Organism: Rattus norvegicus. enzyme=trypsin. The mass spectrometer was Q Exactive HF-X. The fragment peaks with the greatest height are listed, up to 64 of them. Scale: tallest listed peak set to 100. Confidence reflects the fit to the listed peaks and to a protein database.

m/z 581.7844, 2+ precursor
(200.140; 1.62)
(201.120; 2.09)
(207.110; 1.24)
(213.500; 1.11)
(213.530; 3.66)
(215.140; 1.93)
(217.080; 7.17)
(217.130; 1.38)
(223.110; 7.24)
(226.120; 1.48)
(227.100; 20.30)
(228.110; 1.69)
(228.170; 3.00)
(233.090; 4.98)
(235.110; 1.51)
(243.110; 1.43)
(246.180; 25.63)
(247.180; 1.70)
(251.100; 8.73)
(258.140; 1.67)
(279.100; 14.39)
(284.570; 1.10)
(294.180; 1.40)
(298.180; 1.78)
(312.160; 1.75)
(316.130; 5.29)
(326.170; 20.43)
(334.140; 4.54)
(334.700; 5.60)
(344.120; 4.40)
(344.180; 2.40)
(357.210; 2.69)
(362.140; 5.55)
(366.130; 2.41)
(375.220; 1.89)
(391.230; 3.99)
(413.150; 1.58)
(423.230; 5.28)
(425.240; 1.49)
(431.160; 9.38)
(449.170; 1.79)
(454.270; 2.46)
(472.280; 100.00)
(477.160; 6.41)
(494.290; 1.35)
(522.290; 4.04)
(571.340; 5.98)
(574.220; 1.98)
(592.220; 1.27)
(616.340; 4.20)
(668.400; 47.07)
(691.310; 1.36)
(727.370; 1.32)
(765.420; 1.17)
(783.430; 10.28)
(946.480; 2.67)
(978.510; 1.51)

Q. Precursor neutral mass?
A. Mass (neutral) 1161.554 Da, computed as (m/z − 1.00728) × 2.

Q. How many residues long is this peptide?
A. A total of 10 residues.

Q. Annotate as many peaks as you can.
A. 246.18 y2; 375.22 y3; 571.34 y5; 668.40 y6; 334.70 y6^2; 946.48 y8; 217.08 b2; 592.22 b5; 228.17 y2-H2O; 357.21 y3-H2O; 477.16 b4-H2O; 227.10 internal-PE; 233.09 internal-SY-H2O; 251.10 internal-SY; 294.18 internal-PVP; 326.17 internal-VPE; 522.29 internal-PVPEV

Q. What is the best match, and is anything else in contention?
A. ESYDPVPEVK
Confidence in the match: 99%
Other possibilities: none close

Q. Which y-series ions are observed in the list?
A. y2, y3, y5, y6 and y8.

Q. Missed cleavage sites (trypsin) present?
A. Missed cleavages: none.

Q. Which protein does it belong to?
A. Hydroxysteroid dehydrogenase-like protein 2 (Hsdl2, Q4V8F9), residues 286 to 295.